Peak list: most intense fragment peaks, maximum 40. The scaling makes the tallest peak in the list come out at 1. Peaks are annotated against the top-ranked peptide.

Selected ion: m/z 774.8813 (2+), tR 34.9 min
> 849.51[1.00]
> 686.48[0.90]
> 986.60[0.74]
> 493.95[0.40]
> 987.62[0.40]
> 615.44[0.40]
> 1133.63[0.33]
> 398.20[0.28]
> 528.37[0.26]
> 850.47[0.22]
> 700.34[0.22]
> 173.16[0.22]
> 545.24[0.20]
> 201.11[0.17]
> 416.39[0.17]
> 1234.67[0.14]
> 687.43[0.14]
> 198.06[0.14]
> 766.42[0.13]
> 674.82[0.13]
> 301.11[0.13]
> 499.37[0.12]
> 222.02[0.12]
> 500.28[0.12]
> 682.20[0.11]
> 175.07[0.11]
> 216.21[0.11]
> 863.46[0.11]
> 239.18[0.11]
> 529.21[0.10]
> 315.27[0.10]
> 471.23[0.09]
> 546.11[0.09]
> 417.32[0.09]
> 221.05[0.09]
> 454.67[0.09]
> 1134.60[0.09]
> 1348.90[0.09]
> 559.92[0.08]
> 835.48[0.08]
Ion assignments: 173.16: a2, 175.07: y1, 201.11: b2, 315.27: b3, 398.20: b4-18, 416.39: b4, 471.23: y5, 493.95: y10^2, 528.37: y6, 529.21: y6 13C, 545.24: b5-18, 546.11: b5-18 13C, 615.44: y7, 674.82: y13^2, 686.48: y8, 687.43: y8 13C, 700.34: b6, 835.48: a7, 849.51: y9, 850.47: y9 13C, 863.46: b7, 986.60: y10, 987.62: y10 13C, 1133.63: y11, 1134.60: y11 13C, 1234.67: y12, 1348.90: y13
Peptide: SLNTFHYASGPAAGR (confident)
Modifications: none; Mass error: -0.0 ppm; Explained intensity: 83%; Bond coverage: 10 of 14; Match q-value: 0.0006; From protein: WSC domain-containing protein (FOXG_13095, A0A0J9WSF2); Position in protein: 378-392; Taxon: Fusarium oxysporum; Observed mass: 1547.748 Da

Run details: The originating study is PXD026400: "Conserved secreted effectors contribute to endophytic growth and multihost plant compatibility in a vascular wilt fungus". Sampled organism(s): Fusarium oxysporum f. sp. lycopersici 4287. Sample conditions: strain: 4287; extract: secreted proteins, 3 kDa cutoff concentrate, in-gel trypsin digest. Enzyme used for proteolysis: trypsin. The experiment used LTQ Orbitrap Elite as its mass spectrometer. MS2 resolution: low (0.5 m/z tolerance).